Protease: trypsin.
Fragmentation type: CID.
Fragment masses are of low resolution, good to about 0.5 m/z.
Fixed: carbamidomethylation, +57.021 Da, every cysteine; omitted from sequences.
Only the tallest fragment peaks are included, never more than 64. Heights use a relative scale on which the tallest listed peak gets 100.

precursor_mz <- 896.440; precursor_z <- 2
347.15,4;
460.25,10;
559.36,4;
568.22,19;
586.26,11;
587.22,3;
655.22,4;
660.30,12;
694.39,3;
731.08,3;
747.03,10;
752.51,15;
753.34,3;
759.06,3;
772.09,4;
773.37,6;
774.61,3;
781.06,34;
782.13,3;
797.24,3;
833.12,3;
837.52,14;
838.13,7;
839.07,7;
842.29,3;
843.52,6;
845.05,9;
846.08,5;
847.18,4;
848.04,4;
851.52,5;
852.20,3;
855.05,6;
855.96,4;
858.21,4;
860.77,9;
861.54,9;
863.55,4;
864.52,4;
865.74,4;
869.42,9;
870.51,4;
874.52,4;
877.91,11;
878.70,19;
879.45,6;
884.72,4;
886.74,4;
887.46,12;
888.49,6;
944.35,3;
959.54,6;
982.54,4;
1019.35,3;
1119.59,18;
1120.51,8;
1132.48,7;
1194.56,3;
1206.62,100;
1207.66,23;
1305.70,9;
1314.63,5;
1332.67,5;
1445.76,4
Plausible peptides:
- ACGPTVSCADITVLATR [confident]
Theoretical neutral mass: 1790.8655 Da | Bonds covered: 12 of 16 | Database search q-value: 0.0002 | Observed mass: 1790.865 Da
Peaks accounted for:
- y3, 347.15
- y4, 460.25
- y5, 559.36
- y6, 660.30
- y7, 773.37
- y9, 959.54
- y10, 1119.59
- y11, 1206.62
- y12, 1305.70
- y14(2+), 752.51
- y15(2+), 781.06
- y16(2+), 860.77
- b6, 586.26
- b10, 1019.35
- b11, 1132.48
- b13, 1332.67
- b14, 1445.76
- b6-18, 568.22
- b7-18, 655.22
- b13-18, 1314.63
- precursor-18(2+), 887.46
- b6 iso1, 587.22
- y10 iso1, 1120.51
- y11 iso1, 1207.66